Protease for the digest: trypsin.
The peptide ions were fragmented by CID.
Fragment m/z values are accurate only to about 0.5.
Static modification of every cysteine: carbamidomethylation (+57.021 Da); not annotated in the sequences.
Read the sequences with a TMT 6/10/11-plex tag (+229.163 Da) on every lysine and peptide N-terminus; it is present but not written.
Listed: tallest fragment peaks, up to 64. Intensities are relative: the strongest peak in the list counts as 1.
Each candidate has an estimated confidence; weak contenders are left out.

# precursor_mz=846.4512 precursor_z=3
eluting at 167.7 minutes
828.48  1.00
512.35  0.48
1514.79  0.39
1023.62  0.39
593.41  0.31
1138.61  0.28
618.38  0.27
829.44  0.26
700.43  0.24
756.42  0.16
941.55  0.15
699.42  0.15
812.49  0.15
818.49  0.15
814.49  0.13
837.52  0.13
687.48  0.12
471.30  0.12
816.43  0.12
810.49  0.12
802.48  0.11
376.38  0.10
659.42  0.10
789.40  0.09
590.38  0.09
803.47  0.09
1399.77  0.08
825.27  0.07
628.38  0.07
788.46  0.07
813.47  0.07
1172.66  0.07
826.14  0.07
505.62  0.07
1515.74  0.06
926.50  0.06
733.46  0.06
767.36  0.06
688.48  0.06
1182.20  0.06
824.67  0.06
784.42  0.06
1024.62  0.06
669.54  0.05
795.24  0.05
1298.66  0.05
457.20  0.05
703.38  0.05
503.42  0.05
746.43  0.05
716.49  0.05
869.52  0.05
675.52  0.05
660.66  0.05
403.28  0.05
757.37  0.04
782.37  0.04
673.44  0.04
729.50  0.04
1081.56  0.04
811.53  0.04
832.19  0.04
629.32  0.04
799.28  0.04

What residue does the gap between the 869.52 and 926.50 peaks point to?
The separation is 56.98, consistent with glycine (G) at residue mass 57.02.

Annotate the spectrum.
593.41 -> y5; 756.42 -> y6; 869.52 -> y7; 926.50 -> y8; 1023.62 -> y9; 512.35 -> y9²⁺; 1138.61 -> y10; 628.38 -> b4; 699.42 -> b5; 812.49 -> b6; 941.55 -> b7; 471.30 -> b7²⁺; 1172.66 -> b9; 1399.77 -> b11; 700.43 -> b11²⁺; 1514.79 -> b12; 1182.20 -> b20²⁺; 757.37 -> y6 isotope; 813.47 -> b6 isotope; 1024.62 -> y9 isotope; 1515.74 -> b12 isotope

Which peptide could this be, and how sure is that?
DVLAALECANIDPGLYPAIHR (0.99)